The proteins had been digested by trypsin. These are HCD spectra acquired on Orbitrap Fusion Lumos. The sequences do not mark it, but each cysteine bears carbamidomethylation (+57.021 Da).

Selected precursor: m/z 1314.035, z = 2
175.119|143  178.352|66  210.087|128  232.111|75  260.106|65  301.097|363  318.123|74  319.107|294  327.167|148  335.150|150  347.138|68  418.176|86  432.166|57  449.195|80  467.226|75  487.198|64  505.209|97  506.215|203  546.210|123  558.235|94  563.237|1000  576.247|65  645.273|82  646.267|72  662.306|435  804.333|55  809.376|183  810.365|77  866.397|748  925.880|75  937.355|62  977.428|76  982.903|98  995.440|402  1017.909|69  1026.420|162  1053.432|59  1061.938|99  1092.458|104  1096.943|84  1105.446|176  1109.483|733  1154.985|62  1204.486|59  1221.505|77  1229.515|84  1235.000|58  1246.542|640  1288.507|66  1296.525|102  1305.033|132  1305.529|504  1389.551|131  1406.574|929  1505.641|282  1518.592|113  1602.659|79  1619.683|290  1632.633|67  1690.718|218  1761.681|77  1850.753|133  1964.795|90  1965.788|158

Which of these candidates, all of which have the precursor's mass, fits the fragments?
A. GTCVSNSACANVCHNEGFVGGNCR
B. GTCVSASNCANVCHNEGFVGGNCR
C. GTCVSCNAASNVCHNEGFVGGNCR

B, namely GTCVSASNCANVCHNEGFVGGNCR. Matching b and y ions: 30 for A, 33 for B and 26 for C.

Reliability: 0.99
Identified fragments: y5 (563.237), y12 (1406.574), y8 (866.397), y10 (1109.483), y11 (1246.542), parent-NH3++ (1305.529), y6 (662.306), y9 (995.440), b3-H2O (301.097), b3 (319.107), y14 (1619.683), y13 (1505.641), y15 (1690.718), y4 (506.215), y7 (809.376), y20++ (1105.446), y18++ (1026.420), y17 iso1 (1965.788), y2 (335.150), y1 (175.119), y16 (1850.753), parent-H2O++ (1305.033), y12-NH3 (1389.551), y5-NH3 (546.210), b14 (1518.592), y10-NH3 (1092.458), y19++ (1061.938), y17++ (982.903), b5 (505.209), b6-H2O (558.235), y17 (1964.795), b4 (418.176), y20-NH3++ (1096.943), y11-NH3 (1229.515), b7-H2O (645.273), y3 (449.195), y14-NH3 (1602.659), b16 (1761.681), b12 (1221.505), y9-H2O (977.428), int CV-CO (232.111), y16++ (925.880), y2-NH3 (318.123), y18-NH3++ (1017.909), int CVS (347.138), b15 (1632.633), b6 (576.247), int CV (260.106), b5-H2O (487.198), b9 (937.355), y21++ (1154.985), y19-NH3++ (1053.432), b12-NH3 (1204.486), y22++ (1235.000), y3-NH3 (432.166)